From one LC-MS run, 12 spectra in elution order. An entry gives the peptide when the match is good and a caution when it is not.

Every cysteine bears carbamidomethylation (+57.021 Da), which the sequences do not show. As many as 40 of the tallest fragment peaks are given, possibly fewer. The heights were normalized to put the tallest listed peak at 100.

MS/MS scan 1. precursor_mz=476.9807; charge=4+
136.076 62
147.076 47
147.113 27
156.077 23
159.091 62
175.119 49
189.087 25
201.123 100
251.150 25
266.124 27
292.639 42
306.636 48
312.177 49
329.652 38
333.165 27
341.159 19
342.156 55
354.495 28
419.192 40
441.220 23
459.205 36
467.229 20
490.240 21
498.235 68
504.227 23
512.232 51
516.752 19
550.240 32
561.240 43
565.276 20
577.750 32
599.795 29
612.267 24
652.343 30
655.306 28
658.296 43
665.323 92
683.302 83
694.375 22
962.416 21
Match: RCGTHAPGWMVGAHPTVA, 0.90
Matched peaks:
136.076 62 ?
147.076 47 ?
147.113 27 ?
156.077 23 ?
159.091 62 W immonium
175.119 49 ?
189.087 25 ?
201.123 100 ?
251.150 25 ?
266.124 27 int. GAH
292.639 42 ?
306.636 48 b5^2
312.177 49 ?
329.652 38 ?
333.165 27 ?
341.159 19 int. PGW
342.156 55 b6^2
354.495 28 ?
419.192 40 b8^2
441.220 23 ?
459.205 36 ?
467.229 20 ?
490.240 21 ?
498.235 68 ?
504.227 23 ?
512.232 51 b9^2
516.752 19 ?
550.240 32 ?
561.240 43 ?
565.276 20 ?
577.750 32 b10^2
599.795 29 ?
612.267 24 b5
652.343 30 y7
655.306 28 a6
658.296 43 ?
665.323 92 ?
683.302 83 b6
694.375 22 ?
962.416 21 ?

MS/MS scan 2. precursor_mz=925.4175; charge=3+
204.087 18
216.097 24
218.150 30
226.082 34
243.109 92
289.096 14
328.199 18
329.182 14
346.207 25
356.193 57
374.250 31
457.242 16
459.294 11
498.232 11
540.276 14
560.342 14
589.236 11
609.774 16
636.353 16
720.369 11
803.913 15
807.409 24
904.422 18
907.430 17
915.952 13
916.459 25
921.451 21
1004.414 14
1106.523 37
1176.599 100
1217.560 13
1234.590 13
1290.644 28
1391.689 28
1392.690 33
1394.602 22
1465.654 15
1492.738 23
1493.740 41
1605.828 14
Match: NTNCVSSSATITAACQGQNSCTLQAK with an M+2 precursor, 0.99
Matched peaks:
204.087 18 ?
216.097 24 b2
218.150 30 y2
226.082 34 ?
243.109 92 ?
289.096 14 ?
328.199 18 y3-H2O
329.182 14 y3-NH3
346.207 25 y3
356.193 57 ?
374.250 31 ?
457.242 16 ?
459.294 11 y4
498.232 11 ?
540.276 14 ?
560.342 14 y5
589.236 11 b5
609.774 16 ?
636.353 16 ?
720.369 11 y6
803.913 15 ?
807.409 24 y7
904.422 18 y8-NH3
907.430 17 ?
915.952 13 ?
916.459 25 ?
921.451 21 y8
1004.414 14 b10-H2O
1106.523 37 y10
1176.599 100 ?
1217.560 13 y11-NH3
1234.590 13 y11
1290.644 28 ?
1391.689 28 ?
1392.690 33 ?
1394.602 22 y12
1465.654 15 y13
1492.738 23 ?
1493.740 41 ?
1605.828 14 ?

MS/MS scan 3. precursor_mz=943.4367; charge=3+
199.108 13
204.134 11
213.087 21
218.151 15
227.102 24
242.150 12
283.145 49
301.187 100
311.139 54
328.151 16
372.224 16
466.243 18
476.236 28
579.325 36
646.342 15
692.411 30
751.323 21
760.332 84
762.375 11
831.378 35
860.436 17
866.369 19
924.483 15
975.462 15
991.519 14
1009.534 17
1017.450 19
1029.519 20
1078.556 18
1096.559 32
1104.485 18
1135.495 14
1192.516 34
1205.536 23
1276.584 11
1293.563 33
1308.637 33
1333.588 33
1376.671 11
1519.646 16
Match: NLTHILSTESPDPETGCDVDAVEEAK with an M+1 precursor, 0.99
Matched peaks:
199.108 13 int. PE-CO
204.134 11 ?
213.087 21 int. PD
218.151 15 y2
227.102 24 int. PE
242.150 12 ?
283.145 49 ?
301.187 100 a3
311.139 54 ?
328.151 16 int. PET
372.224 16 ?
466.243 18 b4
476.236 28 y4
579.325 36 b5
646.342 15 y6
692.411 30 b6
751.323 21 y14-H2O^2
760.332 84 y14^2
762.375 11 ?
831.378 35 ?
860.436 17 y8
866.369 19 y16^2
924.483 15 ?
975.462 15 y9
991.519 14 b9-H2O
1009.534 17 b9
1017.450 19 ?
1029.519 20 ?
1078.556 18 b10-H2O
1096.559 32 b10
1104.485 18 ?
1135.495 14 y10
1192.516 34 y11
1205.536 23 ?
1276.584 11 ?
1293.563 33 y12
1308.637 33 b12
1333.588 33 ?
1376.671 11 ?
1519.646 16 y14

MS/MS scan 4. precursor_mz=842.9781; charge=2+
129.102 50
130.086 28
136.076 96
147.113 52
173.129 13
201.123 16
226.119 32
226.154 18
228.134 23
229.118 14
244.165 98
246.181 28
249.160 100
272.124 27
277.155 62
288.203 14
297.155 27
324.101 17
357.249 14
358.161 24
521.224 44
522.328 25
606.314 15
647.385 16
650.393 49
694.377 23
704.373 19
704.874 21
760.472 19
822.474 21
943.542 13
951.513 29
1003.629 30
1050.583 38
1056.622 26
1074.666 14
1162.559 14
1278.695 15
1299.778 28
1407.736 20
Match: (carb)-DINPQAPTHVLVIPK, 0.80
Matched peaks:
129.102 50 y1-H2O
130.086 28 y1-NH3
136.076 96 ?
147.113 52 y1
173.129 13 ?
201.123 16 ?
226.119 32 ?
226.154 18 y2-H2O
228.134 23 ?
229.118 14 ?
244.165 98 y2
246.181 28 ?
249.160 100 ?
272.124 27 b2
277.155 62 ?
288.203 14 ?
297.155 27 int. PQA
324.101 17 ?
357.249 14 y3
358.161 24 ?
521.224 44 ?
522.328 25 ?
606.314 15 b11-H2O^2
647.385 16 int. PTHVLV
650.393 49 y12^2
694.377 23 ?
704.373 19 ?
704.874 21 ?
760.472 19 ?
822.474 21 ?
943.542 13 ?
951.513 29 ?
1003.629 30 y9
1050.583 38 ?
1056.622 26 ?
1074.666 14 y10
1162.559 14 ?
1278.695 15 ?
1299.778 28 y12
1407.736 20 ?

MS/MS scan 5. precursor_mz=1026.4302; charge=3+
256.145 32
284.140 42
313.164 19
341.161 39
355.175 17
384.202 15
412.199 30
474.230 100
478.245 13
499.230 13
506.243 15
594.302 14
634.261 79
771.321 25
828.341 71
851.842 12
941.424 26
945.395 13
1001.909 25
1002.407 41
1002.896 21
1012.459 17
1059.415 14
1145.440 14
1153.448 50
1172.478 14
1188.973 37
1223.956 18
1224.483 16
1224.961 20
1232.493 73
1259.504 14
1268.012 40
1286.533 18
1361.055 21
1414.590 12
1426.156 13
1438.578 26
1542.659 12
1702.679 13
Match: SIGPWASAGMDNWCQQNCALGHCPSDR with an M+2 precursor, 0.99
Matched peaks:
256.145 32 int. PW-CO
284.140 42 int. PW
313.164 19 ?
341.161 39 int. GPW
355.175 17 int. PWA
384.202 15 ?
412.199 30 int. GPWA
474.230 100 y4
478.245 13 ?
499.230 13 ?
506.243 15 ?
594.302 14 b6-H2O
634.261 79 y5
771.321 25 y6
828.341 71 y7
851.842 12 y14^2
941.424 26 y8
945.395 13 ?
1001.909 25 y16^2
1002.407 41 y16^2 M+1
1002.896 21 ?
1012.459 17 y9
1059.415 14 y17^2
1145.440 14 ?
1153.448 50 y19^2
1172.478 14 y10
1188.973 37 y20^2
1223.956 18 y21-NH3^2
1224.483 16 ?
1224.961 20 ?
1232.493 73 y21^2
1259.504 14 y22-NH3^2
1268.012 40 y22^2
1286.533 18 y11
1361.055 21 y23^2
1414.590 12 y12
1426.156 13 ?
1438.578 26 ?
1542.659 12 y13
1702.679 13 y14

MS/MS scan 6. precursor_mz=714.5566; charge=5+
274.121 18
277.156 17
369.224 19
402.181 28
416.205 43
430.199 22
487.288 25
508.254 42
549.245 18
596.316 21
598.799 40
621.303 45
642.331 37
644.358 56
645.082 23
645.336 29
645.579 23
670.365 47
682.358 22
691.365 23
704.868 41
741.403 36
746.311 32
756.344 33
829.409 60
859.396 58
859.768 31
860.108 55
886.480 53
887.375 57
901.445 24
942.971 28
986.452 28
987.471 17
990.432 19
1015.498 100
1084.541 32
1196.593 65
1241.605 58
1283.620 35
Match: VCKEN(deam)NIMPPLDTEKGETLLSPLVMCGPHGTK with an M+2 precursor, 0.50 or VCKENN(deam)IMPPLDTEKGETLLSPLVMCGPHGTK with an M+2 precursor, 0.35
Matched peaks for the first candidate:
274.121 18 ?
277.156 17 ?
369.224 19 ?
402.181 28 ?
416.205 43 ?
430.199 22 b7^2
487.288 25 ?
508.254 42 ?
549.245 18 ?
596.316 21 y6
598.799 40 y11^2
621.303 45 ?
642.331 37 y18^3
644.358 56 ?
645.082 23 ?
645.336 29 ?
645.579 23 ?
670.365 47 ?
682.358 22 ?
691.365 23 ?
704.868 41 ?
741.403 36 ?
746.311 32 b6
756.344 33 y7
829.409 60 ?
859.396 58 b7
859.768 31 y24^3
860.108 55 y24^3 M+1
886.480 53 ?
887.375 57 y8
901.445 24 ?
942.971 28 ?
986.452 28 y9
987.471 17 ?
990.432 19 b8
1015.498 100 ?
1084.541 32 ?
1196.593 65 y11
1241.605 58 ?
1283.620 35 y12

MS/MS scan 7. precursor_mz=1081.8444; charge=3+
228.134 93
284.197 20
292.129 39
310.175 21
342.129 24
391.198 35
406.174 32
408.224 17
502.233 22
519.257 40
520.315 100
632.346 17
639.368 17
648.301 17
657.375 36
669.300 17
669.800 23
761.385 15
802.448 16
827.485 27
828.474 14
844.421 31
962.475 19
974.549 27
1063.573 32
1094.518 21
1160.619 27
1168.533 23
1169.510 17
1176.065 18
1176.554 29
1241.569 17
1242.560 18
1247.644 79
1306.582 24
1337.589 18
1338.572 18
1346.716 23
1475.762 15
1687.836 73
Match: INYQLEMYNTNGNPDEVSGEFGIHPLYK with an M+1 precursor, 0.95
Matched peaks:
228.134 93 b2
284.197 20 ?
292.129 39 int. YQ
310.175 21 y2
342.129 24 int. PDE
391.198 35 b3
406.174 32 int. NYQ
408.224 17 ?
502.233 22 b4-NH3
519.257 40 b4
520.315 100 y4
632.346 17 b5
639.368 17 ?
648.301 17 ?
657.375 36 y5
669.300 17 ?
669.800 23 ?
761.385 15 b6
802.448 16 ?
827.485 27 y7
828.474 14 ?
844.421 31 y15^2
962.475 19 ?
974.549 27 y8
1063.573 32 ?
1094.518 21 y20^2
1160.619 27 y10
1168.533 23 ?
1169.510 17 ?
1176.065 18 y21^2
1176.554 29 ?
1241.569 17 y22^2
1242.560 18 ?
1247.644 79 y11
1306.582 24 ?
1337.589 18 ?
1338.572 18 ?
1346.716 23 y12
1475.762 15 y13
1687.836 73 y15

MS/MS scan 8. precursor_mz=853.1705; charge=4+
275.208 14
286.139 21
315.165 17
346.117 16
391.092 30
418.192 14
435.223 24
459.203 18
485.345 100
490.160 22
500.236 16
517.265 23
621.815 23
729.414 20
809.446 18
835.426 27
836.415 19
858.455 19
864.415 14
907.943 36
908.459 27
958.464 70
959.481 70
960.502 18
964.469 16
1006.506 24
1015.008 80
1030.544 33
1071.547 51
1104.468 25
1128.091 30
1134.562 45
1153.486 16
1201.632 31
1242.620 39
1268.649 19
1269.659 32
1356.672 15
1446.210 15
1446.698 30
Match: TTTNVCDDVFLILTSNKENPDATEEDPLKK with an M+2 precursor, 0.99
Matched peaks:
275.208 14 y2
286.139 21 b3-H2O
315.165 17 int. TNV
346.117 16 ?
391.092 30 int. CDD
418.192 14 b4
435.223 24 ?
459.203 18 ?
485.345 100 y4
490.160 22 int. VCDD
500.236 16 b5-NH3
517.265 23 b5
621.815 23 y11^2
729.414 20 y6
809.446 18 ?
835.426 27 ?
836.415 19 ?
858.455 19 y7
864.415 14 y15^2
907.943 36 y16^2
908.459 27 ?
958.464 70 y17^2
959.481 70 ?
960.502 18 ?
964.469 16 y25^3
1006.506 24 y18-NH3^2
1015.008 80 y18^2
1030.544 33 y9
1071.547 51 y19^2
1104.468 25 ?
1128.091 30 y20^2
1134.562 45 ?
1153.486 16 b10
1201.632 31 y21^2
1242.620 39 y11
1268.649 19 ?
1269.659 32 ?
1356.672 15 y12
1446.210 15 y25^2
1446.698 30 ?

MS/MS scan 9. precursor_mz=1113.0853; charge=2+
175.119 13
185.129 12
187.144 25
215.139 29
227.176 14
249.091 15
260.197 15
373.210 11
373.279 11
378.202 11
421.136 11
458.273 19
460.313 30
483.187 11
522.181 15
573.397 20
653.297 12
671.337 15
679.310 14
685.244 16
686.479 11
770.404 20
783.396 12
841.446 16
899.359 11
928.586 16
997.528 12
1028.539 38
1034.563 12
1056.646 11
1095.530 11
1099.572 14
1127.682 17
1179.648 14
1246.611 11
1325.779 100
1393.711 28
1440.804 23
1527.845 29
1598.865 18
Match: TIYTM(ox)ASDPTAQNQILSLIK with an M+1 precursor, 0.99
Matched peaks:
175.119 13 ?
185.129 12 ?
187.144 25 a2
215.139 29 b2
227.176 14 int. IL
249.091 15 int. TM(ox)
260.197 15 y2
373.210 11 ?
373.279 11 y3
378.202 11 b3
421.136 11 int. M(ox)ASD
458.273 19 ?
460.313 30 y4
483.187 11 int. YTM(ox)A
522.181 15 ?
573.397 20 y5
653.297 12 ?
671.337 15 ?
679.310 14 b6-H2O
685.244 16 ?
686.479 11 y6
770.404 20 ?
783.396 12 ?
841.446 16 ?
899.359 11 ?
928.586 16 y8
997.528 12 ?
1028.539 38 ?
1034.563 12 ?
1056.646 11 y9
1095.530 11 ?
1099.572 14 ?
1127.682 17 y10
1179.648 14 ?
1246.611 11 ?
1325.779 100 y12
1393.711 28 ?
1440.804 23 y13
1527.845 29 y14
1598.865 18 y15

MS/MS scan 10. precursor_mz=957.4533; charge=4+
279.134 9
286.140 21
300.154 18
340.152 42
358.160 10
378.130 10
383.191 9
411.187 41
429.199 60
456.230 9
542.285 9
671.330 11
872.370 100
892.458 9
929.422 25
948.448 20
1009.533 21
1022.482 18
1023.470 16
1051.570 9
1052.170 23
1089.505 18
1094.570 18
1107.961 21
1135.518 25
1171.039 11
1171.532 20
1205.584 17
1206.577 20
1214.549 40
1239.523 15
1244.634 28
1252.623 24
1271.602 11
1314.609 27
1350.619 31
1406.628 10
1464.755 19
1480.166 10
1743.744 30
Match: EIDAIEPVMQASLSAGNELIPHCDEDDRDIVNMK with an M+2 precursor, 0.85
Matched peaks:
279.134 9 ?
286.140 21 ?
300.154 18 int. IDA
340.152 42 b3-H2O
358.160 10 b3
378.130 10 ?
383.191 9 ?
411.187 41 b4-H2O
429.199 60 b4
456.230 9 int. PVMQ
542.285 9 b5
671.330 11 b6
872.370 100 y14^2
892.458 9 ?
929.422 25 ?
948.448 20 ?
1009.533 21 ?
1022.482 18 ?
1023.470 16 ?
1051.570 9 ?
1052.170 23 y28^3
1089.505 18 ?
1094.570 18 ?
1107.961 21 ?
1135.518 25 y19^2
1171.039 11 y20^2
1171.532 20 y20^2 M+1
1205.584 17 ?
1206.577 20 ?
1214.549 40 y21^2
1239.523 15 ?
1244.634 28 ?
1252.623 24 ?
1271.602 11 ?
1314.609 27 y23^2
1350.619 31 ?
1406.628 10 ?
1464.755 19 ?
1480.166 10 ?
1743.744 30 y14

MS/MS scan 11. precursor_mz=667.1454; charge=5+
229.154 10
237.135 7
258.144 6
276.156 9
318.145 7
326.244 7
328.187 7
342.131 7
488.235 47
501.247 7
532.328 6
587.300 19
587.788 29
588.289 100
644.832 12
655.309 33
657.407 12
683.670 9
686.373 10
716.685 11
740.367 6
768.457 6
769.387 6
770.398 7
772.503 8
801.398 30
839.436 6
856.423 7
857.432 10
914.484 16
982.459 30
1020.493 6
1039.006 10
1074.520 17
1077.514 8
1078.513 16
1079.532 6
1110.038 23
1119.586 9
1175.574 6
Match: VHLQFDDKDTIAHDVNDIAAVVIDVVPDEK with an M+1 precursor, 0.90
Matched peaks:
229.154 10 ?
237.135 7 b2
258.144 6 y2-H2O
276.156 9 y2
318.145 7 ?
326.244 7 ?
328.187 7 int. VID
342.131 7 int. PDE
488.235 47 y4
501.247 7 ?
532.328 6 ?
587.300 19 y5
587.788 29 ?
588.289 100 ?
644.832 12 ?
655.309 33 b17^3
657.407 12 ?
683.670 9 ?
686.373 10 y6
716.685 11 b19^3
740.367 6 b6
768.457 6 ?
769.387 6 ?
770.398 7 ?
772.503 8 ?
801.398 30 y7
839.436 6 ?
856.423 7 ?
857.432 10 ?
914.484 16 y8
982.459 30 b17^2
1020.493 6 ?
1039.006 10 b18^2
1074.520 17 b19^2
1077.514 8 ?
1078.513 16 ?
1079.532 6 ?
1110.038 23 b20^2
1119.586 9 ?
1175.574 6 ?

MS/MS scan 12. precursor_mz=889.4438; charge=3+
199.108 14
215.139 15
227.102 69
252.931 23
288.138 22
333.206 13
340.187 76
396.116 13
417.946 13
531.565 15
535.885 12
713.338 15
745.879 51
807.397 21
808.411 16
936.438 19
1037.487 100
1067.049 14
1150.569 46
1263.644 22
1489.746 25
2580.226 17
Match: LPGDQ(deam)YTRLMPEIITEEVEGAFR with an M+1 precursor, 0.70 or LPGDQYTRLMPEIITEEVEGAFR with an M+2 precursor, 0.20
Deamidation and a 13C precursor both add about 1 Da.
Matched peaks for the first candidate:
199.108 14 ?
215.139 15 ?
227.102 69 ?
252.931 23 ?
288.138 22 ?
333.206 13 ?
340.187 76 int. PEI
396.116 13 ?
417.946 13 ?
531.565 15 ?
535.885 12 ?
713.338 15 ?
745.879 51 ?
807.397 21 y7
808.411 16 ?
936.438 19 y8
1037.487 100 y9
1067.049 14 ?
1150.569 46 y10
1263.644 22 y11
1489.746 25 y13
2580.226 17 ?

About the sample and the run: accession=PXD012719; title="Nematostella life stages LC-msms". The sample under study is from Nematostella vectensis. The study compares proteomes, especially toxin abundances, across life stages of the sea anemone Nematostella vectensis. Unfertilized eggs (4 replicates) were re-run separately from other stages to avoid carry-over of abundant adult toxins, and one adult female sample was re-run for comparability with the earlier dataset. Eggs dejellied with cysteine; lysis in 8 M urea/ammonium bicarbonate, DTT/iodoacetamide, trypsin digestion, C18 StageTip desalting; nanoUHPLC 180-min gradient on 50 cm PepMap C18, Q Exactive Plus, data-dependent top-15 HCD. Proteins were proteolysed with trypsin. Fragment ions were generated by HCD.